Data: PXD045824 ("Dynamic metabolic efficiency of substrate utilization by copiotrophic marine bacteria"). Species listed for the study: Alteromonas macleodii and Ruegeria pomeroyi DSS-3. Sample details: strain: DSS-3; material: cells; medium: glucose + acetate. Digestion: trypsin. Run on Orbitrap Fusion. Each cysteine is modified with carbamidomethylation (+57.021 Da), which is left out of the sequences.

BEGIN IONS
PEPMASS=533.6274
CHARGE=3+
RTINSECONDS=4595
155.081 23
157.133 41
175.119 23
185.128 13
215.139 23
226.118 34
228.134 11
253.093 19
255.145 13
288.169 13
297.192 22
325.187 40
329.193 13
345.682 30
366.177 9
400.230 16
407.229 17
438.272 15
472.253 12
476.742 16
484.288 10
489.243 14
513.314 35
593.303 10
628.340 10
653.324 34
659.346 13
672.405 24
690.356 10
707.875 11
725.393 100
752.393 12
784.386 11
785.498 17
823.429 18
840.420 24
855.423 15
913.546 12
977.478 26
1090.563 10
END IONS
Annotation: 175.119 y1 +R | 329.193 y3 +GP | 400.230 y4 +A | 513.314 y5 +L | 628.340 y6 +D | 725.393 y7 +P | 840.420 y8 +D | 977.478 y9 +H | 489.243 y9(2+) | 1090.563 y10 +I | 659.346 y13(2+) +GAV | 707.875 y14(2+) +P | 472.253 y14(3+) | 185.128 b2 +AL | 255.145 y2-17 | 157.133 a2 | 155.081 int(PG) | 226.118 int(PGA) | 228.134 int(GAV) | 253.093 int(HD) | 325.187 int(PGAV) | 366.177 int(IHD) | 438.272 int(PGAVI)
Sequence: ALPGAVIHDPDLAGPR (0.99)
Modifications: none
Observed mass: 1597.860 Da